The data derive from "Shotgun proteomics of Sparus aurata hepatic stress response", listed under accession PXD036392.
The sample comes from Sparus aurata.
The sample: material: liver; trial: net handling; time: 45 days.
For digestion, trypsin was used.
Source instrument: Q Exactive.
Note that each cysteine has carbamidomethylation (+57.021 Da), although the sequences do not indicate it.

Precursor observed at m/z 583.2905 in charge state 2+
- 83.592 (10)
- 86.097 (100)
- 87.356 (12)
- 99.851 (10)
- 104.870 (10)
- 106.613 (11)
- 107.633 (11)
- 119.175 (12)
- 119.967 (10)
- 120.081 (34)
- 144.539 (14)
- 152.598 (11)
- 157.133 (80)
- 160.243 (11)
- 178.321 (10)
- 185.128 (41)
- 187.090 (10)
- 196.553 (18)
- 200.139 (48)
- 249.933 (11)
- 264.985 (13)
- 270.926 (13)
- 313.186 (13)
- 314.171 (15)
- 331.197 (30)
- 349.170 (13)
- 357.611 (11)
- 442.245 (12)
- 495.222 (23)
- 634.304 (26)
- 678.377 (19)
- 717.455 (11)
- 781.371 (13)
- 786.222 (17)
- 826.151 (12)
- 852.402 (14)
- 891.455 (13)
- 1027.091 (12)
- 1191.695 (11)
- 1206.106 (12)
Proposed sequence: ALEAFGLDSDK
Match confidence: firm, 99%
Modifications: none
Bonds covered: 5 of 10
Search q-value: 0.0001
Observed mass: 1164.566 Da
Order not shown by the fragments: A1-L2, G6-D8, S9-K11
Assigned peaks: {"86.097": "imm. L/I", "120.081": "imm. F", "157.133": "a2", "185.128": "b2", "314.171": "b3", "349.170": "y3", "634.304": "y6", "781.371": "y7", "852.402": "y8"}